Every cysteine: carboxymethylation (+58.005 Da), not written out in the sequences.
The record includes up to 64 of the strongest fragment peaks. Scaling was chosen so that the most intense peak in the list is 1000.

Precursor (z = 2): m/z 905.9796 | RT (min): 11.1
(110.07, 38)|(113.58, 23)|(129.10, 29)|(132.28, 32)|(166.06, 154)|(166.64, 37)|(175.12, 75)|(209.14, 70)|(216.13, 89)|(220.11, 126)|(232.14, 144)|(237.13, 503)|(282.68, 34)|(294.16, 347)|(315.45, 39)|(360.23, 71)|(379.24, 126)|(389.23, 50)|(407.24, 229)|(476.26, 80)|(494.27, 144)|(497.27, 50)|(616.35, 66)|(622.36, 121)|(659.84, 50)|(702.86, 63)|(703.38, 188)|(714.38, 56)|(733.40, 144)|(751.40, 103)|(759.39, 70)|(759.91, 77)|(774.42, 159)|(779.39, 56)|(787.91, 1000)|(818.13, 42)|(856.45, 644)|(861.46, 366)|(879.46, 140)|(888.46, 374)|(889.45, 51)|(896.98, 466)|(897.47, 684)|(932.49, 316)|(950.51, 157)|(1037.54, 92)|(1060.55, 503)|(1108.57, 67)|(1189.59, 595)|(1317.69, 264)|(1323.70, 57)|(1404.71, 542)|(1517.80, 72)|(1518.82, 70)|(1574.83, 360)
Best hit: VHGLSKEQASASGAQKGR (confidence 99%)
Modified residues: none
Molecular formula: C74H127N27O26
Theoretical neutral mass: 1809.9446 Da
Mass error: +0.0 ppm
Cleavages seen: 15 of 17
Organism: Homo sapiens
Precursor neutral mass: 1809.945 Da
Stretches of unproven order: G13-Q15
Peaks accounted for:
  110.07 immonium H
  175.12 y1+
  209.14 a2+
  216.13 int SK
  232.14 y2+
  237.13 b2+
  294.16 b3+
  360.23 y3+
  379.24 a4+
  389.23 b4-H2O+
  407.24 b4+
  476.26 b5-H2O+
  494.27 b5+
  616.35 y6+
  622.36 b6+
  702.86 y14++
  703.38 y7+
  733.40 b7-H2O+
  751.40 b7+
  759.39 y15++
  774.42 y8+
  779.39 y16-NH3++
  787.91 y16++
  856.45 y17++
  861.46 y9+
  879.46 b8+
  896.98 parent-H2O++
  897.47 parent-NH3++
  932.49 y10+
  950.51 b9+
  1037.54 b10+
  1060.55 y11+
  1108.57 b11+
  1189.59 y12+
  1317.69 y13+
  1404.71 y14+
  1517.80 y15+
  1574.83 y16+

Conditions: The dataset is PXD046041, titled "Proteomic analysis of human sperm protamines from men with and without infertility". The sample originates from Homo sapiens. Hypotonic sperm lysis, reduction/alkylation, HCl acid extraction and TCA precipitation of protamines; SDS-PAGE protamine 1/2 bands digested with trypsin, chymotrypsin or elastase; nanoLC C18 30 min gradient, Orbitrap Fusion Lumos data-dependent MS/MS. Sample conditions: material: sperm; extract: acid-extracted protamines, gel bands of protamine 1 and 2. Enzyme used for proteolysis: chymotrypsin. Instrument: Orbitrap Fusion Lumos.